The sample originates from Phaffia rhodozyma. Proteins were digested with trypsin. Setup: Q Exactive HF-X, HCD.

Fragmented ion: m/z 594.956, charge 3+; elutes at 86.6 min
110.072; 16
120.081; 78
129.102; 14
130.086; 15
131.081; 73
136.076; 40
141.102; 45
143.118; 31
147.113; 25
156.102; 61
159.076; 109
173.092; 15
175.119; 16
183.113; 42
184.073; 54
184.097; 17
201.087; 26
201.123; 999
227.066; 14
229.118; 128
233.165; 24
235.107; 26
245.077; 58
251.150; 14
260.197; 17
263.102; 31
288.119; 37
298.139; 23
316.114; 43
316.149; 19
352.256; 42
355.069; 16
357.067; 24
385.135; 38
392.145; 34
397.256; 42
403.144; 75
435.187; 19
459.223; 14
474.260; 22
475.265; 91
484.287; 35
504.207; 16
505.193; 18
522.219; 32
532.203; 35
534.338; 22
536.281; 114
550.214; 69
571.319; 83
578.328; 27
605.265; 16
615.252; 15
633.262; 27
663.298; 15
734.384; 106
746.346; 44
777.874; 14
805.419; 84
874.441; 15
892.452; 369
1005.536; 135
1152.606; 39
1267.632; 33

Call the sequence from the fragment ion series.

With m/z 594.956 and charge 3+, the precursor has a neutral mass of 1781.846 Da.

Reading from the C-terminal end, the y series starts at water plus a proton (19.018):
y1 147.113: +128.095 = K
y2 260.197: +113.084 = L/I
y3 397.256: +137.059 = H
y4 484.287: +87.031 = S
y5 571.319: +87.032 = S
y6 734.384: +163.065 = Y
y7 805.419: +71.035 = A
y8 892.452: +87.033 = S
y9 1005.536: +113.084 = L/I
y10 1152.606: +147.070 = F
y11 1267.632: +115.026 = D
Interval from the last y ion to the full peptide (MH+): 515.22 = an unassigned stretch

b ladder (N-terminus first), start = proton (1.007):
b2 229.118: +228.111 = a mass that would fit D + L/I, or E + V, or M + P
b3 316.149: +87.031 = S

Between the cleavages of b 316.149 and y 1267.632, by the precursor mass: 200.08 = a mass that would fit A + E

Result: <gap 228.111>S<gap 200.08>DFLSAYSSHLK, incomplete where a mass is shown. Leu and Ile weigh the same, so both are written L.

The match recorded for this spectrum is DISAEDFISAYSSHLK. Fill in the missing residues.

228.111 Da is DI, whose residues add up to 228.111.
200.08 Da is AE, whose residues add up to 200.080.
Whole peptide: calculated 1781.847 Da, measured 1781.846.

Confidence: 0.99
Matched peaks:
110.072	imm. H
120.081	imm. F
129.102	y1-H2O
130.086	y1-NH3
131.081	internal SA-CO
136.076	imm. Y
147.113	y1
159.076	internal SA
173.092	internal AE-CO
201.087	internal AE
201.123	a2
227.066	internal ED-H2O
229.118	b2
235.107	internal AY
245.077	internal ED
251.150	internal HL
260.197	y2
263.102	internal DF
288.119	internal SAE
298.139	b3-H2O
316.114	internal AED
316.149	b3
392.145	internal EDF
397.256	y3
403.144	internal SAED
484.287	y4
571.319	y5
734.384	y6
777.874	y14++
805.419	y7
874.441	y8-H2O
892.452	y8
1005.536	y9
1152.606	y10
1267.632	y11